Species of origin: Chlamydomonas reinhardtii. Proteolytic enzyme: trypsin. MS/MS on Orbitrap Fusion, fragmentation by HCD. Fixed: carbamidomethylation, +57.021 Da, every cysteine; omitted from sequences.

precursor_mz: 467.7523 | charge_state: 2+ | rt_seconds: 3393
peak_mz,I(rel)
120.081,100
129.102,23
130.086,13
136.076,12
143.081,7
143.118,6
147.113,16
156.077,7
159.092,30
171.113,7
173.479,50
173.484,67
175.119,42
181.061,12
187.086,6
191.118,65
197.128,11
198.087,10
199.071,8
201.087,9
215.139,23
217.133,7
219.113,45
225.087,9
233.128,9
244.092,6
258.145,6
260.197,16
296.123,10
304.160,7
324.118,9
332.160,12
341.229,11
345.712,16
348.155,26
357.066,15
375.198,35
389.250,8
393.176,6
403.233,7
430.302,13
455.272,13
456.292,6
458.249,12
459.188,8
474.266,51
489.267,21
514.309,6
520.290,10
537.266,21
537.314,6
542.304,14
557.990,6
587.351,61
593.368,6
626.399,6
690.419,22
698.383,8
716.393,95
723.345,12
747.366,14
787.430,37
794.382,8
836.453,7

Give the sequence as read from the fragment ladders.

Precursor m/z = 467.7523, charge = 2+, neutral mass = 933.490 Da.

The y ions, taken from the C-terminus, build up from water plus a proton (19.018):
y1 175.119: +156.101 = R
y2 304.160: +129.041 = E
y3 375.198: +71.038 = A
y4 474.266: +99.068 = V
y5 587.351: +113.085 = L/I
y6 716.393: +129.042 = E
y7 787.430: +71.037 = A
Last y ion to whole peptide (MH+): 147.07 = F

For the b series, read from the N-terminus and start from a proton (1.007):
b2 219.113: +218.106 = possibly A + F
b3 348.155: +129.042 = E

The matching peptide is FAELVAER; 933.492 Da is its calculated mass. Caveat: nothing in these steps tells L from I.

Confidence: very strong, 99%
Peak assignments: 120.081 immonium F, 716.393 y6+, 191.118 a2+, 587.351 y5+, 474.266 y4+, 219.113 b2+, 175.119 y1+, 787.430 y7+, 375.198 y3+, 348.155 b3+, 201.087 int AE, 698.383 y6-H2O+, 304.160 y2+, 171.113 int VA, 143.118 int VA-CO